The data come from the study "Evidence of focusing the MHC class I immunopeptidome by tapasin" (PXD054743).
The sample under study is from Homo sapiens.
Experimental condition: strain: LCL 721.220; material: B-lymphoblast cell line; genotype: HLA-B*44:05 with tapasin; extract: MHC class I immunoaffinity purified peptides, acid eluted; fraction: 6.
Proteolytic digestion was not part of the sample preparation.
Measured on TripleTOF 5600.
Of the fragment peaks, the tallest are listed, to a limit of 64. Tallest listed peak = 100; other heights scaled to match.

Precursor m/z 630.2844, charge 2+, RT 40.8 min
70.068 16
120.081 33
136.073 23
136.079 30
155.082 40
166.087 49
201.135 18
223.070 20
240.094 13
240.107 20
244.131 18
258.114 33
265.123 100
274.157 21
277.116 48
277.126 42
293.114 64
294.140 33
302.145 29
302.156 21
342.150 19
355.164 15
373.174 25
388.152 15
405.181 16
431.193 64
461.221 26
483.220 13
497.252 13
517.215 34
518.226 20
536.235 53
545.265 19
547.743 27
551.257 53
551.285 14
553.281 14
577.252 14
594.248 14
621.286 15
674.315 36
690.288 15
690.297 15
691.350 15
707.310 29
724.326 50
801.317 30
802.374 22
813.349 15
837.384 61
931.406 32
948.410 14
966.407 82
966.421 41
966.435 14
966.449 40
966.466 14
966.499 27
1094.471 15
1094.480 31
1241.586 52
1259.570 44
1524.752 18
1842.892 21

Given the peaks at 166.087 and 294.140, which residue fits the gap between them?
A residue mass of 128.059, that of glutamine (Q), matches the observed gap of 128.053.

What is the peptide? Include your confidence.
YEKDPGFEQF
Match confidence: 0.99
Other candidates: none

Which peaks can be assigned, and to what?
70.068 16 imm P
120.081 33 imm F
136.073 23 imm Y
136.079 30 ?
155.082 40 ?
166.087 49 y1
201.135 18 ?
223.070 20 ?
240.094 13 ?
240.107 20 ?
244.131 18 ?
258.114 33 ?
265.123 100 a2
274.157 21 ?
277.116 48 y2-NH3
277.126 42 ?
293.114 64 b2
294.140 33 y2
302.145 29 ?
302.156 21 ?
342.150 19 ?
355.164 15 internal EKD-H2O
373.174 25 internal EKD
388.152 15 ?
405.181 16 y3-H2O
431.193 64 internal PGFE
461.221 26 ?
483.220 13 ?
497.252 13 ?
517.215 34 ?
518.226 20 b4-H2O
536.235 53 b4
545.265 19 ?
547.743 27 b9 2+
551.257 53 ?
551.285 14 ?
553.281 14 ?
577.252 14 ?
594.248 14 ?
621.286 15 p-H2O 2+
674.315 36 ?
690.288 15 ?
690.297 15 b6
691.350 15 ?
707.310 29 y6-NH3
724.326 50 y6
801.317 30 ?
802.374 22 ?
813.349 15 ?
837.384 61 b7
931.406 32 ?
948.410 14 b8-H2O
966.407 82 ?
966.421 41 b8
966.435 14 ?
966.449 40 ?
966.466 14 ?
966.499 27 ?
1094.471 15 ?
1094.480 31 b9
1241.586 52 ?
1259.570 44 ?
1524.752 18 ?
1842.892 21 ?

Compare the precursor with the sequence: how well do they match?
theoretical_mz=630.2826; error=+2.9 ppm.

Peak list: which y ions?
y1, y2 and y6.